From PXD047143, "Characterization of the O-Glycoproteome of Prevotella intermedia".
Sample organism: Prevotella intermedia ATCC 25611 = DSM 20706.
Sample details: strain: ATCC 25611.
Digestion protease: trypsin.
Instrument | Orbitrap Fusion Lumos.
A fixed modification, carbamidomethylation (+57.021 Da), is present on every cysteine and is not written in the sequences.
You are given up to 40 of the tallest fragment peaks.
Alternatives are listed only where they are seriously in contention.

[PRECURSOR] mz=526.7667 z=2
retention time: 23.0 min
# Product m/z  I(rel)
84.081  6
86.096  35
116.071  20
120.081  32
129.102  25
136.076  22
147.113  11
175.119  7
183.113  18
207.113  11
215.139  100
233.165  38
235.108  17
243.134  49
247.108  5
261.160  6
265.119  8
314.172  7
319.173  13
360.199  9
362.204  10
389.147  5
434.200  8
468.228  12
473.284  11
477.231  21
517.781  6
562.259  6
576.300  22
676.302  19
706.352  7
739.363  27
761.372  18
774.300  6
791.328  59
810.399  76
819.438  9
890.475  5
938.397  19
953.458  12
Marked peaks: immonium K-NH3 = 84.081; y1-H2O+ = 129.102; immonium Y = 136.076; y1+ = 147.113; internal AY-CO = 207.113; a2+ = 215.139; internal AY = 235.108; b2+ = 243.134; b3+ = 314.172; y3+ = 362.204; y8-H2O++ = 468.228; b4+ = 477.231; b5+ = 576.300; y6+ = 739.363; y7+ = 810.399; y8+ = 953.458
Leading candidate: VE[Methyl]AYVDNTK, very likely
Modifications: methylation on E2; Formula: C46H73N11O17; Monoisotopic mass: 1051.5186 Da; Precursor error: +0.2 ppm; Cleavages seen: 7 of 8; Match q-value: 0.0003; Neutral mass: 1051.519 Da; Stretches of unproven order: N7-T8